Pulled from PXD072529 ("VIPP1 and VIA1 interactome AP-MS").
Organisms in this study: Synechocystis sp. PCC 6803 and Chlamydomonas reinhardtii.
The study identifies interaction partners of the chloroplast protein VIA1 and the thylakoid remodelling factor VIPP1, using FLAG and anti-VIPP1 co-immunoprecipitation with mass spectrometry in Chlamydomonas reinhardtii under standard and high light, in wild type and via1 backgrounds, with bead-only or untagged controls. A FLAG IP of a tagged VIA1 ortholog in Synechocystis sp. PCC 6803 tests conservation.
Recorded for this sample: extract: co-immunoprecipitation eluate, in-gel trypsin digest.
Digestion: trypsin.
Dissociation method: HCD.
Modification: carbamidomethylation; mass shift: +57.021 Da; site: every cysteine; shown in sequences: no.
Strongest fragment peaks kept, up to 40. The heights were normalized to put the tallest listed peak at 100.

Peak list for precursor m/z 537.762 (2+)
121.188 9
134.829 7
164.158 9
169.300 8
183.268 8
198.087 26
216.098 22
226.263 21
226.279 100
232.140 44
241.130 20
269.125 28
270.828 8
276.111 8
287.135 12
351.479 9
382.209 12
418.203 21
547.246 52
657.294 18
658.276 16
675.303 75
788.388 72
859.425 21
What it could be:
- GGTALQEADGR - 99%
Modifications: none
Elemental formula: C42H71N15O18
Share of listed intensity explained: 67%
Measured neutral mass: 1073.509 Da
Residues the ladder does not order: G1-T3, A8-D9, G10-R11
Ion assignments:
121.188 9 ?
134.829 7 ?
164.158 9 ?
169.300 8 ?
183.268 8 ?
198.087 26 b3-H2O+
216.098 22 b3+
226.263 21 ?
226.279 100 ?
232.140 44 y2+
241.130 20 ?
269.125 28 b4-H2O+
270.828 8 ?
276.111 8 ?
287.135 12 b4+
351.479 9 ?
382.209 12 b5-H2O+
418.203 21 y4+
547.246 52 y5+
657.294 18 y6-H2O+
658.276 16 y6-NH3+
675.303 75 y6+
788.388 72 y7+
859.425 21 y8+